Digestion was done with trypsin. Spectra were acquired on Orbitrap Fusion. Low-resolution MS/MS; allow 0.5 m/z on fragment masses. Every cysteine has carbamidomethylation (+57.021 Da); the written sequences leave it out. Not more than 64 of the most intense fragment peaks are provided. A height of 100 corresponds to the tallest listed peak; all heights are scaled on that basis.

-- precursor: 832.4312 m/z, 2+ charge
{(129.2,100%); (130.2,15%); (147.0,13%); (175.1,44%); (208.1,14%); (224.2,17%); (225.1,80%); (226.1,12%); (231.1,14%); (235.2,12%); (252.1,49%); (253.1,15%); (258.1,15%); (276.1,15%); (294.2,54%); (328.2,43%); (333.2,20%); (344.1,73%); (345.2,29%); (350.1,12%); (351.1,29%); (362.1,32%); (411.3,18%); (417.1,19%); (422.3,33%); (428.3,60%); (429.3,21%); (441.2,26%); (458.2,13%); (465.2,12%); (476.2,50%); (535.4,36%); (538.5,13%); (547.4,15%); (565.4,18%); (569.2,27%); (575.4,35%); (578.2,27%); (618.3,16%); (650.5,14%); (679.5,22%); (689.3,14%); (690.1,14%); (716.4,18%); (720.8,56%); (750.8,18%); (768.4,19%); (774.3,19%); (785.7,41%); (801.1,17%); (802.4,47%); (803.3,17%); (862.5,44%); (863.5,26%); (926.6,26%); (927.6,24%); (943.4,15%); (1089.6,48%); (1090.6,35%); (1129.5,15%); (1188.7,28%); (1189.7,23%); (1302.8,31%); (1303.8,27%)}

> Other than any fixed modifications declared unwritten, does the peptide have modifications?
Modifications to report: none.

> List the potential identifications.
* SHHNVGGLPDDLKFK (0.99)

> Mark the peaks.
y1-H2O	129.2
b2	225.1
b3-H2O	344.1
y13++	720.8
y2	294.2
b4	476.2
y10	1089.6
b8	802.4
y7	862.5
y4	535.4
y10 isotope	1090.6
b5	575.4
y3	422.3
b3	362.1
y12	1302.8
y11	1188.7
y12 isotope	1303.8
y7 isotope	863.5
y11 isotope	1189.7
b11++	565.4
b8 isotope	803.3
a5	547.4
b11	1129.5
y2-H2O	276.1
y5	650.5
b7	689.3
y1	147.0
b4-H2O	458.2